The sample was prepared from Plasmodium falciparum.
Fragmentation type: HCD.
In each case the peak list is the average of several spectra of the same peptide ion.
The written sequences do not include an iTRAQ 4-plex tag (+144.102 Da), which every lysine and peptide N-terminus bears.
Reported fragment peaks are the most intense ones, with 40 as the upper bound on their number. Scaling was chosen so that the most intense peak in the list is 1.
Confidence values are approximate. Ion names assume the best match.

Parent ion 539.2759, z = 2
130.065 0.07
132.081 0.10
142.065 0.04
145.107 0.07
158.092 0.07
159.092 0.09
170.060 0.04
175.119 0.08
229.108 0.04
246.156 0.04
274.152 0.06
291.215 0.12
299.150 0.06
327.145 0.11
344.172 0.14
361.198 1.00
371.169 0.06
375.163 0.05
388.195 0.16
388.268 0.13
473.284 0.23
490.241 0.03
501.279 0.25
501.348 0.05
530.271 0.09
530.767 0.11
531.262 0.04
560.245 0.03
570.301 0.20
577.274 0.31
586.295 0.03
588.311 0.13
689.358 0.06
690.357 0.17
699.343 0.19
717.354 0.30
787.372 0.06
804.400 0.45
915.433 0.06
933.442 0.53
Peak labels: 175.119 -> y1; 361.198 -> y2; 490.241 -> y3; 577.274 -> y4; 690.357 -> y5; 804.400 -> y6; 274.152 -> b1; 388.195 -> b2; 501.279 -> b3; 588.311 -> b4; 717.354 -> b5; 158.092 -> y1-NH3; 344.172 -> y2-NH3; 560.245 -> y4-NH3; 787.372 -> y6-NH3; 371.169 -> b2-NH3; 570.301 -> b4-H2O; 699.343 -> b5-H2O; 246.156 -> a1; 473.284 -> a3; 689.358 -> a5; 530.271 -> parent-H2O++; 530.767 -> parent-NH3++; 159.092 -> Imm-W; 145.107 -> intact tag; 531.262 -> parent-NH3++ M+1
Candidates:
- ENISEWR: confident
Chemical formula: C44[13C]3H72N13[15N]O15
Theoretical neutral mass: 1076.5373 Da
Bond coverage: 6 of 6